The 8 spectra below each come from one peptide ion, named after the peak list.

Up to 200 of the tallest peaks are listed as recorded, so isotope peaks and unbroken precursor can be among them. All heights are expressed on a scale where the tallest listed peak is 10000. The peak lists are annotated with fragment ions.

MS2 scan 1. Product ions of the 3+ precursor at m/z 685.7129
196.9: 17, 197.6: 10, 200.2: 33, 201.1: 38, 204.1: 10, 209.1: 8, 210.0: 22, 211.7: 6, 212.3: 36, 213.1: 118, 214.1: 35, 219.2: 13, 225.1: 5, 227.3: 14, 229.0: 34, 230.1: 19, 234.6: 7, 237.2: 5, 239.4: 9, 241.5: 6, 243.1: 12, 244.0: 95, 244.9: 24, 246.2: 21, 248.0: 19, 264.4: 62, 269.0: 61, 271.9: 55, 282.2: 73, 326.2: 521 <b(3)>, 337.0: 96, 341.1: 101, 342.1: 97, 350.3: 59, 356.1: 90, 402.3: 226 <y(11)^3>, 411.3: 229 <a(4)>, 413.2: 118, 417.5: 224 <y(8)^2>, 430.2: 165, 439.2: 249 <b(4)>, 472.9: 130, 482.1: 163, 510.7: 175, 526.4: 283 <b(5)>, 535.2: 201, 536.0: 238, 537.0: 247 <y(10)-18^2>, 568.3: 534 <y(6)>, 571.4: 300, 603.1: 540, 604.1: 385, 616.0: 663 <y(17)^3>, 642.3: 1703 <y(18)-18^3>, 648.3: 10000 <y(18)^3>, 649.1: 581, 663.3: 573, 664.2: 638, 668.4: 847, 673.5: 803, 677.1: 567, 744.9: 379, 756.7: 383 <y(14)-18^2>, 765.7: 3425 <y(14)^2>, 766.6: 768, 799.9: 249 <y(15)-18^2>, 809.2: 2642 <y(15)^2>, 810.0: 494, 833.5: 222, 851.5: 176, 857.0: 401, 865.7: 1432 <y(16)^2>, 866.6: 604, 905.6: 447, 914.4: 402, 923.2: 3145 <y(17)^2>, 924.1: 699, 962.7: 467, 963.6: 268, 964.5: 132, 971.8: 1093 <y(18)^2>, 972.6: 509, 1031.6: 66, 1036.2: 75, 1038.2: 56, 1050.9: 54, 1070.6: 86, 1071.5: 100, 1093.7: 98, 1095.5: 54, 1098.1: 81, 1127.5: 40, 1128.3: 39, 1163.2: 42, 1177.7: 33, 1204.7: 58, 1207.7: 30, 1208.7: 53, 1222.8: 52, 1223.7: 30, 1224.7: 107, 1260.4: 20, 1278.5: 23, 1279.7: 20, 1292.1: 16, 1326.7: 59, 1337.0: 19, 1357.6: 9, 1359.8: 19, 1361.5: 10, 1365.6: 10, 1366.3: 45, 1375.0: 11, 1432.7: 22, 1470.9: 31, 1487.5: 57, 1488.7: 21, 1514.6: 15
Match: LPDLSPVENKEHKPGPIGK 0.99
PTMs: none
Species: Homo sapiens

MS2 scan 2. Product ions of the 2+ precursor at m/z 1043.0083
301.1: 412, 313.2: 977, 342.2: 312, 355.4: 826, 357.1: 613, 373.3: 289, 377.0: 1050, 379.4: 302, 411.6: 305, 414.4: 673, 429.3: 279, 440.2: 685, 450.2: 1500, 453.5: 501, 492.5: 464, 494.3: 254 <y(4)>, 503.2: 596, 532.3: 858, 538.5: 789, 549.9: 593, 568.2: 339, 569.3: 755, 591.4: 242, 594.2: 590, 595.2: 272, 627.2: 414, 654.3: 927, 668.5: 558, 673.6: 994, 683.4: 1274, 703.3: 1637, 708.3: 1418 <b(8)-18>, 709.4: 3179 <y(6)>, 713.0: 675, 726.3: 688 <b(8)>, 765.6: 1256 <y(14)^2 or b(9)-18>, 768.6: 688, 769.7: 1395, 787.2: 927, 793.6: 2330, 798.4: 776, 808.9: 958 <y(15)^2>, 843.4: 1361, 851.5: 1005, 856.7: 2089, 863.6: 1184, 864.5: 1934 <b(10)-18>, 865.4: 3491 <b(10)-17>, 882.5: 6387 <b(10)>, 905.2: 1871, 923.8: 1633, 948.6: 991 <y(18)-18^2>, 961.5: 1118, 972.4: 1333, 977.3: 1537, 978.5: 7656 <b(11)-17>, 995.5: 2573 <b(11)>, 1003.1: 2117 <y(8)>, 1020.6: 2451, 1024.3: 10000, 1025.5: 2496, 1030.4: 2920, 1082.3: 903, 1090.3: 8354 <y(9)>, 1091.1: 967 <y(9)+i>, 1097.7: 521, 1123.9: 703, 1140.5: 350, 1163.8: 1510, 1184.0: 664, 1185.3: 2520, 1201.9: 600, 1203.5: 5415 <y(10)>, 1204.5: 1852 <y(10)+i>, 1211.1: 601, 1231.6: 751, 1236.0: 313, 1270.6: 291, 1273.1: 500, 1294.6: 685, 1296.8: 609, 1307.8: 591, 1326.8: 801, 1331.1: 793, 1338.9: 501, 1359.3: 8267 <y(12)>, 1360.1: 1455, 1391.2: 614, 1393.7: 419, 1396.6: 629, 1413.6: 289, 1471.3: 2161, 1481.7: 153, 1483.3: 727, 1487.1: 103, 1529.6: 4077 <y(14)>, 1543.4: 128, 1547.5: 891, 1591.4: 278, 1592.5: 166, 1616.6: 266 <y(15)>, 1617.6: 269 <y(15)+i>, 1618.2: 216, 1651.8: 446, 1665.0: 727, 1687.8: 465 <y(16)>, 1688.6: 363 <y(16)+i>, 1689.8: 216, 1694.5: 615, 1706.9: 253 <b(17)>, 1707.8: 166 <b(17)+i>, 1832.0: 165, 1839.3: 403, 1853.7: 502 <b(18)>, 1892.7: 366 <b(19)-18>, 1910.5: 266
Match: NGLLASGIGVISFM[Oxidation]QSDM[Oxidation]GR 0.99
PTMs: oxidation on M14 and oxidation on M18
Species: Homo sapiens

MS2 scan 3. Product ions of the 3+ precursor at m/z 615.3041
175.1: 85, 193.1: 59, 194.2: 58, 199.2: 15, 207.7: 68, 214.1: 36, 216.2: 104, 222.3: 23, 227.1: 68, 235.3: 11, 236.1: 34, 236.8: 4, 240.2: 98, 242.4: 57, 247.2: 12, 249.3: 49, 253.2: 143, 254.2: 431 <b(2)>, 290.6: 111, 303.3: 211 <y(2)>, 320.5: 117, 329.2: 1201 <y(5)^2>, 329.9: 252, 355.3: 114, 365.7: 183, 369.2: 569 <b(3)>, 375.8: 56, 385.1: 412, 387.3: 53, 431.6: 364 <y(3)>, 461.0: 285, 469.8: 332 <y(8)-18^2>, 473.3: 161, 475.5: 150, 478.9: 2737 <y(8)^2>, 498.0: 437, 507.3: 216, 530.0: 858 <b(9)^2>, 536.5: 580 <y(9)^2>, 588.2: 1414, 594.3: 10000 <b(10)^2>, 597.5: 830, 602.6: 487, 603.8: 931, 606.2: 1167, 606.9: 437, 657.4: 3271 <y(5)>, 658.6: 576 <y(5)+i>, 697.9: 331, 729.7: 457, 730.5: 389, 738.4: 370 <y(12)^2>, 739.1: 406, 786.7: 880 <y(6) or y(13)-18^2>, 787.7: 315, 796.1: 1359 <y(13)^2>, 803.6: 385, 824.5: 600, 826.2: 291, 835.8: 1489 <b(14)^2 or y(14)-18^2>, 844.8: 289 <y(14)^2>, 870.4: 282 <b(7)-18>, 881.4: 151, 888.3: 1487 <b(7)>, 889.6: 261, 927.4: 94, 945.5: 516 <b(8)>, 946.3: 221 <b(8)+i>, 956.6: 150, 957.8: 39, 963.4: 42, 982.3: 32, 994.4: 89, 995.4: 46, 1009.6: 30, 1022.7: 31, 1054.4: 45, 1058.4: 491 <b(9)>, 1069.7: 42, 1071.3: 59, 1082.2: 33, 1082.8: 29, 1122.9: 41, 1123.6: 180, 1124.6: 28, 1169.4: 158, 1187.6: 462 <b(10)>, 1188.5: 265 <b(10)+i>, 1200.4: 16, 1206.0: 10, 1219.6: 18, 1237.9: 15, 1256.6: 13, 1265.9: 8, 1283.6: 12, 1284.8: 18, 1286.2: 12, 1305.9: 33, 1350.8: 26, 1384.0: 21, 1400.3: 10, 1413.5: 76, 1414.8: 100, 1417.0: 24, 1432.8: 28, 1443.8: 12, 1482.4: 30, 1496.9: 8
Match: RPDQM[Oxidation]EDGLEPEKKR 0.99
PTMs: oxidation on M5
Species: Homo sapiens

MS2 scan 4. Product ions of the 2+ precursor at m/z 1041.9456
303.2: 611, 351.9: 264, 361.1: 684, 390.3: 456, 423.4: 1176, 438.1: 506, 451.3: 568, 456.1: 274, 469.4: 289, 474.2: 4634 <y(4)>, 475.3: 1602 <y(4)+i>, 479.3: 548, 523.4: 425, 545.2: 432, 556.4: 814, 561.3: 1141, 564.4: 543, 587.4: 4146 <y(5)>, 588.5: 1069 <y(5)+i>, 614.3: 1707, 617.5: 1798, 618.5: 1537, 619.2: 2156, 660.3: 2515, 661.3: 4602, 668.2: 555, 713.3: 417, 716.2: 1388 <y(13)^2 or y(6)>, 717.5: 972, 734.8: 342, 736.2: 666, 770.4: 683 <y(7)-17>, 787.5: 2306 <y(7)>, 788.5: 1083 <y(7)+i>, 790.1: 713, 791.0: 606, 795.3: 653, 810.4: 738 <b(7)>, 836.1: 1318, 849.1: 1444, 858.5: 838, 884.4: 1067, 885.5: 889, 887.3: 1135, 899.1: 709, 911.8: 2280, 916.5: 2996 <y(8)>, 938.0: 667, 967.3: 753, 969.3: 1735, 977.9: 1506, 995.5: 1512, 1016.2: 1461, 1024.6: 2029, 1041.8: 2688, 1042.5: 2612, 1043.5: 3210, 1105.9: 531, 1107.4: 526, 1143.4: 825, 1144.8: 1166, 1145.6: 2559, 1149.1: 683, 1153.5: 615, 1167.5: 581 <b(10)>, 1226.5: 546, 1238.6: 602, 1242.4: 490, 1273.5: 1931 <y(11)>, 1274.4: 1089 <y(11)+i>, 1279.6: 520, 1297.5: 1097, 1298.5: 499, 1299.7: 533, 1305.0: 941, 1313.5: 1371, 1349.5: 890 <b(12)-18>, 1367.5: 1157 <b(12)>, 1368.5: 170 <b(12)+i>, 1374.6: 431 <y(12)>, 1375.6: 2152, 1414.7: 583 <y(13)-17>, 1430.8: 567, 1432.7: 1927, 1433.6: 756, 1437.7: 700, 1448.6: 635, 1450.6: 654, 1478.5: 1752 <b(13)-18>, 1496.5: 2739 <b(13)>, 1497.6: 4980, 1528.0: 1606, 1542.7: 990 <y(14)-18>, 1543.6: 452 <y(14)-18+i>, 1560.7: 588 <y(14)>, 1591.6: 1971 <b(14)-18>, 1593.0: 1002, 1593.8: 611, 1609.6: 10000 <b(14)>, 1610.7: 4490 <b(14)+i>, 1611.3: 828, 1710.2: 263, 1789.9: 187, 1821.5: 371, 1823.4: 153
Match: DM[Oxidation]LM[Oxidation]EGTEEVEAELPDSR 0.99
PTMs: oxidation on M2 and oxidation on M4
Species: Homo sapiens

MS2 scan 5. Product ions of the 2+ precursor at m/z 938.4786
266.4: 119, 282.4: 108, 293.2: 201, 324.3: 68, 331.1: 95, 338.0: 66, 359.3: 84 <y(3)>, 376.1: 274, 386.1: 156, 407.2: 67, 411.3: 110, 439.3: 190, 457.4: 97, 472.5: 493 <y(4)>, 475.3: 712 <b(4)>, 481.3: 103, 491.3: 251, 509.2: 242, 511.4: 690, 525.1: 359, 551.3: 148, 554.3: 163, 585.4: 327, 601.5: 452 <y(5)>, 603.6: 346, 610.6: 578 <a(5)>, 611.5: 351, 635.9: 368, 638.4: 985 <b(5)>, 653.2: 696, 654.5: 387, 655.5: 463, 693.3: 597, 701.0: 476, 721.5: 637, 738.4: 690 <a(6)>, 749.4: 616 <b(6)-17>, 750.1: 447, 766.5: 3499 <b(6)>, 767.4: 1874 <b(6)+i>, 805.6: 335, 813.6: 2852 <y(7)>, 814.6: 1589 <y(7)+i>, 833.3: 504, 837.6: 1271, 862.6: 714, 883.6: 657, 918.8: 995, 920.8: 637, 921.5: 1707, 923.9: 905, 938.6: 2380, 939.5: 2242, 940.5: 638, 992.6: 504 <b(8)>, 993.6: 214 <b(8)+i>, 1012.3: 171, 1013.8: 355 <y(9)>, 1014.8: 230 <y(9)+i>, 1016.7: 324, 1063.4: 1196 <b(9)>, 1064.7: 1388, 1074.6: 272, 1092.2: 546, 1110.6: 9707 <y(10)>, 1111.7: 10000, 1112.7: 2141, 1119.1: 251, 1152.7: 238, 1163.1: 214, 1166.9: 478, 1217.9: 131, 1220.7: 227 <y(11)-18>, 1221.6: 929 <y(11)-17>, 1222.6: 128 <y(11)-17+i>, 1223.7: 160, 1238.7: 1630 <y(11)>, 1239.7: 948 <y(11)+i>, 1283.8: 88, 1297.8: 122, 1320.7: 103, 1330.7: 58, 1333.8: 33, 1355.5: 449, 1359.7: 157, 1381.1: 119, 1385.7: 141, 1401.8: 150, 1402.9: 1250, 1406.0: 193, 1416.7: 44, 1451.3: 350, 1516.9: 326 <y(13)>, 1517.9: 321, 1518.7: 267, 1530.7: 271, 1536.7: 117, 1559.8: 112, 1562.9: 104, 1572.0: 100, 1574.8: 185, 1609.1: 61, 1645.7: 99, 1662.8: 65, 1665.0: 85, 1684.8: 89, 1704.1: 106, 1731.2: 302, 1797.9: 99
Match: VLFDYQPEAPDELALR 0.99
PTMs: none
Species: Homo sapiens

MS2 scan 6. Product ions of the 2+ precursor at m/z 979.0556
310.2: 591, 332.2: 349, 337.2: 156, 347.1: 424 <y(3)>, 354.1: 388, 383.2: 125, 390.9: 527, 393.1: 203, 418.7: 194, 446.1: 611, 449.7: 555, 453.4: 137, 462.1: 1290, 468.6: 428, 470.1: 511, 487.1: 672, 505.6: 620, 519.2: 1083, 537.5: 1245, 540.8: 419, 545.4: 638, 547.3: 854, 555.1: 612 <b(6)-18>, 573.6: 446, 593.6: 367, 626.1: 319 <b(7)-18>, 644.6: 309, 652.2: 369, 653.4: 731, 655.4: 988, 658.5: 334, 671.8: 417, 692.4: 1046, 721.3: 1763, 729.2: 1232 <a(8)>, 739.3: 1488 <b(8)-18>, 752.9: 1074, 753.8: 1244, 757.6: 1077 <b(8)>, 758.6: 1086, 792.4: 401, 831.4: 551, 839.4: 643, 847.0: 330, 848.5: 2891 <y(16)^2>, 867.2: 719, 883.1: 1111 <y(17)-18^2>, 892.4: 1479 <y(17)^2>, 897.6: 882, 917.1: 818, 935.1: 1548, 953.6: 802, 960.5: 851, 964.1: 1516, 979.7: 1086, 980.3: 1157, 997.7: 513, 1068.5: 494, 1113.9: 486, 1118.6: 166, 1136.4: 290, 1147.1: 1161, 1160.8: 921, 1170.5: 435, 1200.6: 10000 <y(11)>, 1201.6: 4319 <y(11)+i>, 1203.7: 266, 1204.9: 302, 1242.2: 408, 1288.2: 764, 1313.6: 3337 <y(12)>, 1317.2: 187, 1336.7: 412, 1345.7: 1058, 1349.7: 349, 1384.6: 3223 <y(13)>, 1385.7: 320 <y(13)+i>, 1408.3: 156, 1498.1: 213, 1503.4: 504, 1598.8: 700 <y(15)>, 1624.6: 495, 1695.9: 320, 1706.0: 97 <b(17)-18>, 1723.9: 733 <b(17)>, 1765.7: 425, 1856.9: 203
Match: SSSPTIALPM[Oxidation]LLQALALSK 0.99
PTMs: oxidation on M10
Species: Homo sapiens

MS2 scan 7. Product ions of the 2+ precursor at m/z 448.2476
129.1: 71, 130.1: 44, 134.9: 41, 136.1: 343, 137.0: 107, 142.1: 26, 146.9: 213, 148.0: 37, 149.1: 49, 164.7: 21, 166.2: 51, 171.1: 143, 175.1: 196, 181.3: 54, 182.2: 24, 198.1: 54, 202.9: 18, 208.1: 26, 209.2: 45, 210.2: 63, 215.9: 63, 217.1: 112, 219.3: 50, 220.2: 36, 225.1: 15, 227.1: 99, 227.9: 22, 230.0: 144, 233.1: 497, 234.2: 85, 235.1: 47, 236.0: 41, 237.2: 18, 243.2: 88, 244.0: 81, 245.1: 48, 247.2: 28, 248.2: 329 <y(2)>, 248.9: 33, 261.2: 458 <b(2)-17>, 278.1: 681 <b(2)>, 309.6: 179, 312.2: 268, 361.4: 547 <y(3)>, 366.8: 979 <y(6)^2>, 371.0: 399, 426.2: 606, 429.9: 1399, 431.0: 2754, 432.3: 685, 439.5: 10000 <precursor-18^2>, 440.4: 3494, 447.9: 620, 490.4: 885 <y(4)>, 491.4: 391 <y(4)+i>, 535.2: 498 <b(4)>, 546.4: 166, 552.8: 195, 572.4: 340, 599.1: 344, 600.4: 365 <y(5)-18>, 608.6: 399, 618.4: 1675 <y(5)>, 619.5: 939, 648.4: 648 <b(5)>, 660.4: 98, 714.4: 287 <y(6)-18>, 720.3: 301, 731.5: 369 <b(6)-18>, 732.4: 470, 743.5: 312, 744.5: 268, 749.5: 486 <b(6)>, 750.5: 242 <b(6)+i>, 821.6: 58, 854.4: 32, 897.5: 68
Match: YNKELTK 0.99
PTMs: none
Species: Homo sapiens

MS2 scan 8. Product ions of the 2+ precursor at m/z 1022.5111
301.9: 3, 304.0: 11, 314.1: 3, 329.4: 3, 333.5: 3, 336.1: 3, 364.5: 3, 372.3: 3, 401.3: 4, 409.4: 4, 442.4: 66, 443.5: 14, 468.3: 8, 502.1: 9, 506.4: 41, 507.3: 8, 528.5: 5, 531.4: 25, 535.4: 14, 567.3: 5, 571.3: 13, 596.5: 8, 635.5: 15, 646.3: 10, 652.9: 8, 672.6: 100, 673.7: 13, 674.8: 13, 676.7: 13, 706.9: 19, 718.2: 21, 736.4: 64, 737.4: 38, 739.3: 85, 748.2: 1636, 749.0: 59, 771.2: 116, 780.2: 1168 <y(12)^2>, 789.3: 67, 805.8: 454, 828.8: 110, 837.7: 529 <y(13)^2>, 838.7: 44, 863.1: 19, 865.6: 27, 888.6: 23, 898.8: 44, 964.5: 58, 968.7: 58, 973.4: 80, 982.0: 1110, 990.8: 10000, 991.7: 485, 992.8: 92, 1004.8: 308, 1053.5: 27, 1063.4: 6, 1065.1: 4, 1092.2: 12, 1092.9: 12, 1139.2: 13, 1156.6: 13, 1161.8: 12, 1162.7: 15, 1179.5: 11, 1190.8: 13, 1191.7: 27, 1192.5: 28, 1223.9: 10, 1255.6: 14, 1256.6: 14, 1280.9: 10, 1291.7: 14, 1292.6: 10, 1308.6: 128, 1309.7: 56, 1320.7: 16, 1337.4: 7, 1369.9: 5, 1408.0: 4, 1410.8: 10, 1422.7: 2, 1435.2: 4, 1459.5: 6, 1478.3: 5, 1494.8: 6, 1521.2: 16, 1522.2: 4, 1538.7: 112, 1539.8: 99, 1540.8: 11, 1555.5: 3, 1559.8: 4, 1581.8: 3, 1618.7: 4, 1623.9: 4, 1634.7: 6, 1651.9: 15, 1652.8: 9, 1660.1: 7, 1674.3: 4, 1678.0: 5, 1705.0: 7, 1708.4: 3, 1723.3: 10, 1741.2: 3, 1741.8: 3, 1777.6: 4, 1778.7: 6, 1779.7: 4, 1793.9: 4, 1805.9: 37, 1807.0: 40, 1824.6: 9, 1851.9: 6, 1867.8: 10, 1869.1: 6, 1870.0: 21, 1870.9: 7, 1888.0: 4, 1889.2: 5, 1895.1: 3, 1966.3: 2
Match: LAADDFRVKYETELAM[Oxidation]R 0.90
PTMs: oxidation on M16
Species: Homo sapiens

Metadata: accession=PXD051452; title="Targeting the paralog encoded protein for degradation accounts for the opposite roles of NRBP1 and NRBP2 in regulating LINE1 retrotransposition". Sample from Homo sapiens. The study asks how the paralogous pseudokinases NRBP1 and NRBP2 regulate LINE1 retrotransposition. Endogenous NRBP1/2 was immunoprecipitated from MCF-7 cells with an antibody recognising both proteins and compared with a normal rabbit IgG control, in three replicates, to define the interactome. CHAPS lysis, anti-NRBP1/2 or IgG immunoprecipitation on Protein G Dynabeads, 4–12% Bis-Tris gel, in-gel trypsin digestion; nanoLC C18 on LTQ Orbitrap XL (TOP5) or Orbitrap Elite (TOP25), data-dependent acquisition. Cleavage enzyme: trypsin. MS2 resolution: low (0.5 m/z tolerance).